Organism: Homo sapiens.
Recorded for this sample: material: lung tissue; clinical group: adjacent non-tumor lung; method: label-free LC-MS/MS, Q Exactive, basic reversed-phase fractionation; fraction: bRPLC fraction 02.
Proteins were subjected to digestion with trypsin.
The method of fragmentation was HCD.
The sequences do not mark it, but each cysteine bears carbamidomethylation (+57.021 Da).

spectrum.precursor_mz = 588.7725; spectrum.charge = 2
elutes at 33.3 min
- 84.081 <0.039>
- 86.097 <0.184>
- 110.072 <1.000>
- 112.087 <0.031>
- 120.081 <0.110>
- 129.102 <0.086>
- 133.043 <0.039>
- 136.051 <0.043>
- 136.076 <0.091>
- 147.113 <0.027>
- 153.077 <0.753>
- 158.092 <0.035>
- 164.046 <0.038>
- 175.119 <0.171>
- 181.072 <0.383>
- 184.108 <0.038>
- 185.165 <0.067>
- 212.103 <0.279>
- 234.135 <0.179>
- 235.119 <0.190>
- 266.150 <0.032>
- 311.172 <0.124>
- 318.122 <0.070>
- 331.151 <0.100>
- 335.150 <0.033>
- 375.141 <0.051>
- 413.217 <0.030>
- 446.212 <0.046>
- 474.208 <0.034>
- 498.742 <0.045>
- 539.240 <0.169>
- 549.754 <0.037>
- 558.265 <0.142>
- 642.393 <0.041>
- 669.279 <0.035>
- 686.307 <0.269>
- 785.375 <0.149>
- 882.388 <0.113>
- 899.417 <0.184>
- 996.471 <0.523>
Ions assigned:
175.119,y1
335.150,y2
539.240,y4
686.307,y5
785.375,y6
899.417,y7
996.471,y8
498.742,y8^2
181.072,b1
158.092,y1-NH3
318.122,y2-NH3
669.279,y5-NH3
882.388,y7-NH3
375.141,b3-NH3
474.208,b4-NH3
153.077,a1
184.108,PN-CO internal
212.103,PN internal
311.172,PNV internal
110.072,H immonium
112.087,R-NH3 immonium
120.081,F immonium
133.043,C(cam) immonium
Plausible peptides:
  [+43.0058]-HPNVFGFCR, 99%
Mods: carbamylation on the N-terminus
Molecular formula: C52H73N17O13S
Monoisotopic mass: 1175.5294 Da
Explained intensity: 77%
Cleavages seen: 7 of 8
Precursor neutral mass: 1175.530 Da
Residues whose order the peaks leave open: G6-F7